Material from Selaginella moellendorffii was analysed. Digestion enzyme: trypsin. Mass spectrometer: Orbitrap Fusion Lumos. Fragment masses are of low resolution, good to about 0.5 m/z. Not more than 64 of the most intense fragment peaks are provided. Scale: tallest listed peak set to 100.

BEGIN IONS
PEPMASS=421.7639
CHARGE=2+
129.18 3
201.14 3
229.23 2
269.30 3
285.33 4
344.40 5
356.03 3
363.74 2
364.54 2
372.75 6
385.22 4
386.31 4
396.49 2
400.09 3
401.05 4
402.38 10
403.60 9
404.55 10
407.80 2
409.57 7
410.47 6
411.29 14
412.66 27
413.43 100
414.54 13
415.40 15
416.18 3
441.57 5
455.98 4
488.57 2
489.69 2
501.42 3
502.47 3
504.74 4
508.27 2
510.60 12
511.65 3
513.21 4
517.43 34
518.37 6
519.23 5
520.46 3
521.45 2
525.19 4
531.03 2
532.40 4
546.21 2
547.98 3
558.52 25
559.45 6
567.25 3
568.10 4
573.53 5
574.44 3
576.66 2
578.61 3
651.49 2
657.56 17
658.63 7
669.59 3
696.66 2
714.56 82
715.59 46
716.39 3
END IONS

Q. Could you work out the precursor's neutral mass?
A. Applying (m/z − 1.00728) × 2 yields 841.513 Da.

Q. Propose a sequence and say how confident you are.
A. KGVGVNLR
Assignment confidence: strong, 95%

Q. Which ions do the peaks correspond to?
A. {"b3": 285.33, "y3": 402.38, "p-H2O^2": 412.66, "y4": 501.42, "y5": 558.52, "y5 13C": 559.45, "b7-NH3": 651.49, "y6": 657.56, "y6 13C": 658.63, "y7": 714.56, "y7 13C": 715.59}

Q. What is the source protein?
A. ABC transporter domain-containing protein (SELMODRAFT_448960, D8TBL2), residues 948 to 955; number of other genes with the same peptide: 1.

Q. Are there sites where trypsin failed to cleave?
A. 1 altogether: after K1.